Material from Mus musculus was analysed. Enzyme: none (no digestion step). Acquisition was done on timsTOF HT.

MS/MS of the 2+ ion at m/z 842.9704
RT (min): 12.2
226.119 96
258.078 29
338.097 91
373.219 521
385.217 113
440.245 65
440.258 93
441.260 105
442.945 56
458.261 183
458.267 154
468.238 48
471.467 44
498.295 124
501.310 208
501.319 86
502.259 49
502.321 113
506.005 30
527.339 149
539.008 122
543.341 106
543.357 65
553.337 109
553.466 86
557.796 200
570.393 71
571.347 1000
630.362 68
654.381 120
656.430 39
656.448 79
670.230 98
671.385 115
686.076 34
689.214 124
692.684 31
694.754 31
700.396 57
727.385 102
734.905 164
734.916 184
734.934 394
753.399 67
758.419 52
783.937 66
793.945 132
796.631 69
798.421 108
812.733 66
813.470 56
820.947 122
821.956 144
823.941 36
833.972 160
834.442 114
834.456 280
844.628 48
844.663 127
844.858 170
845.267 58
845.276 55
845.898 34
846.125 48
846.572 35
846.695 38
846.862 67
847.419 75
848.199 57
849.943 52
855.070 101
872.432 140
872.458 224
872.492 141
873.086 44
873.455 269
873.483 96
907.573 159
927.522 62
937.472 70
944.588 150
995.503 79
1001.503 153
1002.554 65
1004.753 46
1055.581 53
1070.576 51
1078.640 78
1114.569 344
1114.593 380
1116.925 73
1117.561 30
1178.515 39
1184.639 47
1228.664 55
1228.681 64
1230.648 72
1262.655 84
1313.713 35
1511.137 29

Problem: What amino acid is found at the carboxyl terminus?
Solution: The residue is threonine (T).

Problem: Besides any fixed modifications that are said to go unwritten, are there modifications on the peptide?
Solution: None to report.

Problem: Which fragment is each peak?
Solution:
mz,ion
373.219,y3
440.245,b4-H2O
458.261,b4
501.319,y4
543.357,a5
553.337,b5-H2O
557.796,y9++
571.347,b5
630.362,y5
734.934,y12++
758.419,y6
783.937,y13-NH3++
813.470,b7
833.972,p-H2O++
834.456,p-NH3++
872.458,y7
927.522,b8
1001.503,y8
1055.581,b9
1114.593,y9
1184.639,b10

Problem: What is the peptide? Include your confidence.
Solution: TDKLIIENQEKPRT
Confidence in the match: almost certain, 99%

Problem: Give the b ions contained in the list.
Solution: b4, b5, b7, b8, b9 and b10.